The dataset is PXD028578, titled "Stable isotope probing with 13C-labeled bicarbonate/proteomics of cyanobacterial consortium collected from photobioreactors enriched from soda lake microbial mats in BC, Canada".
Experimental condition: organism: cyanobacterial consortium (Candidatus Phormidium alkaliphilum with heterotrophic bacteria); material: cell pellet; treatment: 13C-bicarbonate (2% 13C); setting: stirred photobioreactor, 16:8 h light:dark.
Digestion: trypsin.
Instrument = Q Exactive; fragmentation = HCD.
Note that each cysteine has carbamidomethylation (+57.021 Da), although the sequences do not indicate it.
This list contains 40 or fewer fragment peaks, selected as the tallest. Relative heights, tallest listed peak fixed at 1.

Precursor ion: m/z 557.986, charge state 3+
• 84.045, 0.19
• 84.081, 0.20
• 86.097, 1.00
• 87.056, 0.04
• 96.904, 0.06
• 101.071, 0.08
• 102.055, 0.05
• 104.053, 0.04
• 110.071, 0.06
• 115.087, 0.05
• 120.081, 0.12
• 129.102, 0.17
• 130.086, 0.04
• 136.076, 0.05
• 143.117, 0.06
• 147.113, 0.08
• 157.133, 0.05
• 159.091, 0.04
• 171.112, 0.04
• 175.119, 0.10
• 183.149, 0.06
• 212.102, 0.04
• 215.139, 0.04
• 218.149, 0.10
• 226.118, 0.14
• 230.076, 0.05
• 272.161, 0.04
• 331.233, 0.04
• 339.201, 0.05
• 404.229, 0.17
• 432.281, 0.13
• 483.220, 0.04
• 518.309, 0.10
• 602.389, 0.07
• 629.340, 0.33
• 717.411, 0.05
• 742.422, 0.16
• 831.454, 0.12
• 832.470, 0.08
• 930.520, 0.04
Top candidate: KFGAPQIVNDGITIAK
Match confidence: 99%
Elemental formula: C76H126N20O22 | Calculated mass: 1670.9356 Da | Bond coverage: 10 of 15
Peak assignments:
147.113	y1
218.149	y2
331.233	y3
432.281	y4
602.389	y6
717.411	y7
831.454	y8
930.520	y9
404.229	b4
629.340	b6
742.422	b7
129.102	y1-H2O
130.086	y1-NH3
143.117	int. GI-CO
171.112	int. GI
215.139	int. IT
226.118	int. PQ
230.076	int. ND
272.161	int. GIT
339.201	int. PQI
84.045	Q-NH3 immonium
84.081	K-NH3 immonium
86.097	L/I immonium
87.056	N immonium
101.071	Q immonium
120.081	F immonium